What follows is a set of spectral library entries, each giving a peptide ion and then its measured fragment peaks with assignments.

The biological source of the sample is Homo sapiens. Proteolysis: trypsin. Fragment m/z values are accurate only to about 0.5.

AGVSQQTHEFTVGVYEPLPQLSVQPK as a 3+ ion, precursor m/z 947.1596
147.11 26 y1
183.23 25
199.07 31
201.16 21
204.09 19
211.11 22
226.15 44 y2-H2O
227.07 31
228.13 23
235.07 35
244.10 56 y2
293.14 37
330.18 52
339.14 25
355.23 30
372.18 24 y3
390.14 20
448.72 36 y8(2+)
449.26 40
548.12 24
549.27 20
558.30 39 y5
582.34 20
584.83 19
594.28 21 b11(2+)
622.64 21
636.30 22
647.23 29
653.32 24 y6-H2O
662.79 23
663.24 19
671.32 20 y6
671.77 48 b13(2+)
672.36 30 b7
724.34 40
810.41 26
863.53 25
870.44 21
896.60 89 y8
897.37 29
897.81 33
898.57 26
938.43 29 b9
939.32 26
941.35 22 precursor-H2O(3+)
942.52 21
944.25 22
988.33 19
1010.49 19
1106.73 100 y10
1107.70 81 y10 iso1
1108.54 26
1187.50 21
1200.50 19
1235.79 22 y11
1236.64 24
1250.10 19
1268.54 23 b12-NH3
1342.68 39 b13
1343.59 26 b13 iso1
1398.72 23 y12
1441.75 24 b14
1447.86 40
1448.69 23
Estimated confidence: firm

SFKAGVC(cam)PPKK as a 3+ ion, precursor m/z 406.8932
116.06 10
120.09 73 imm. F
121.07 14
129.13 100 y1-H2O
130.08 26
131.10 9
133.05 33
136.09 74
147.14 27 y1
157.05 10
158.06 9
159.11 12
173.09 10
175.12 37
177.11 59
178.14 24
185.11 13
205.11 13
207.11 94 a2
208.11 15
215.12 14
226.18 25
235.12 34 b2
244.13 13
246.15 13 b5(2+)
274.20 10
275.24 15 y2
276.24 10
281.67 12
315.16 12 y5(2+)
317.09 10
323.18 19
333.15 19
334.19 14
341.18 16
356.20 16
372.24 29 y3
373.21 11
390.07 13
398.16 13
398.76 26
399.22 18
416.21 24
448.17 25
449.07 24
469.26 70 y4
470.24 21 y4 iso1
480.21 22
484.27 9
488.24 11
491.15 10 b5
515.20 36
520.17 17
579.22 39
586.34 21
590.26 19 b6
598.30 12
602.35 12
606.24 23
607.24 45
608.21 17
629.31 17 y5
650.30 19
856.45 11 y8
Estimated confidence: firm

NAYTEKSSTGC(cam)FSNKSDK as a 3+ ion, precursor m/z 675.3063
147.14 44 y1
158.07 64 a2
159.04 25
175.17 31 y3(2+) or b3(2+)
186.06 56 b2
204.12 44
226.10 19
246.16 39
258.08 23
349.13 39 y3 or b3
493.34 21 y8(2+)
503.31 22
511.30 21
546.22 18
559.33 24
588.87 23
591.18 17 y5 or b11-H2O(2+)
603.32 24
611.01 19
613.66 21
625.88 18
626.21 23
634.32 20
637.73 26
642.75 25
643.27 23
654.27 28
654.69 19
657.38 88
658.30 100
659.11 19
659.64 22 y12(2+)
660.35 31
663.65 18
665.79 24
666.24 49
666.79 50
667.30 33
668.67 29
669.16 39
669.65 52 precursor-H2O(3+)
670.09 25
678.33 25 y6
723.20 18 y13(2+)
781.23 21
788.05 21 y14(2+)
793.40 21
824.22 30
826.34 20
835.84 19
836.91 28
837.41 26
838.29 58 y15(2+) or b15(2+)
838.87 41
839.35 21
904.42 21
911.40 19
912.04 21
919.90 63 y16(2+)
920.39 62
920.87 24
938.45 67
939.06 29
939.48 20
Estimated confidence: firm

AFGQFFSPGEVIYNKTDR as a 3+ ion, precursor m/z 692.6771
159.06 10
169.12 23
175.11 19 y1
185.10 16
186.06 24
187.07 17
191.11 66 a2
192.06 10
197.09 19
199.13 14
201.09 13 b2-H2O
215.11 11
219.13 43 b2
227.07 14
234.12 9
267.10 12
276.13 11 b3
284.19 15
293.12 17
295.09 17
316.20 18
333.16 25
383.19 18
404.17 10 b4
551.23 12 b5
595.52 10
633.17 13
634.24 10
638.16 11
646.31 100 y11(2+)
646.89 65
647.36 18
653.74 14
657.22 9
659.58 32
660.08 54
681.34 10
689.82 45 y12(2+)
690.55 66
763.42 28 y13(2+)
763.94 22
783.87 28
796.23 12
796.55 18 y6
797.39 20
807.46 15
807.89 10
836.81 17 y14(2+)
837.33 26
837.86 14
871.69 14
892.55 11
909.51 27 y7
910.61 12 y7 iso1
921.32 10
921.89 19
929.91 12
930.45 10
940.41 11
1008.52 20 y8
1291.68 29 y11
1292.62 23 y11 iso1
1293.51 9
1378.69 11 y12
Estimated confidence: firm